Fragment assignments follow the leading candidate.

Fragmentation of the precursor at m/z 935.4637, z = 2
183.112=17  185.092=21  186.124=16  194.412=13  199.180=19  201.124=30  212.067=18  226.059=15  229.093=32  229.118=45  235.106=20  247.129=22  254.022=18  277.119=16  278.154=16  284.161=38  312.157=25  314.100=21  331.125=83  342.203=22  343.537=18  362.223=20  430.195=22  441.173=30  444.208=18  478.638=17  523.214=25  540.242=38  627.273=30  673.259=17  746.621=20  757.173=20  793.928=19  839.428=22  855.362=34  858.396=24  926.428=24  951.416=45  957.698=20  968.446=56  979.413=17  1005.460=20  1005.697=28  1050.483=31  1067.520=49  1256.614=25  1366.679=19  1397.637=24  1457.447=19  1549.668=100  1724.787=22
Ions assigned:
- 247.13: y(2)
- 229.09: b(2)
- 441.17: b(4)
- 540.24: b(5)
- 627.27: b(6)
- 855.36: b(9)
- 968.45: b(10)
- 1067.52: b(11)
- 1397.64: b(14)
- 229.12: y(2)-H2O
- 342.20: y(3)-H2O
- 212.07: b(2)-NH3
- 523.21: b(5)-NH3
- 951.42: b(10)-NH3
- 1050.48: b(11)-NH3
- 312.16: internal PDV
- 331.13: internal SQD
- 430.20: internal VSQD
- 444.21: internal SQDL
Hits:
- NNPDVSGGNIVSQDLLDL (prob. 99%)
Precursor error: +0.7 ppm | Cleavages seen: 9 of 17 | Source protein: AP-1 complex subunit beta-1 (APL2, P36000) | Cleavage: one end was not made by the enzyme | Residues the ladder does not order: P3-D4, G7-N9, S12-D14, D17-L18

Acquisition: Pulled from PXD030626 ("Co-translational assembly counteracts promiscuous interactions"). The sample originates from Saccharomyces cerevisiae. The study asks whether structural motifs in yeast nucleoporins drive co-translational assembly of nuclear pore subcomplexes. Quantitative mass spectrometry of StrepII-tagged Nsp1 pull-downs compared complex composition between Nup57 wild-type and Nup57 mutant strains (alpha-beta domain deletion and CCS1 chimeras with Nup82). Strep-Tactin affinity pull-down eluates reduced (TCEP), alkylated (IAA), S-trap tryptic digestion, OASIS desalting; nano-LC C18 (50 cm) 90 min gradient, data-dependent HCD on Orbitrap Fusion Lumos. The proteins underwent trypsin digestion. Instrument of acquisition: Orbitrap Fusion Lumos. Charge deconvolution was applied to those fragments whose charge was readable.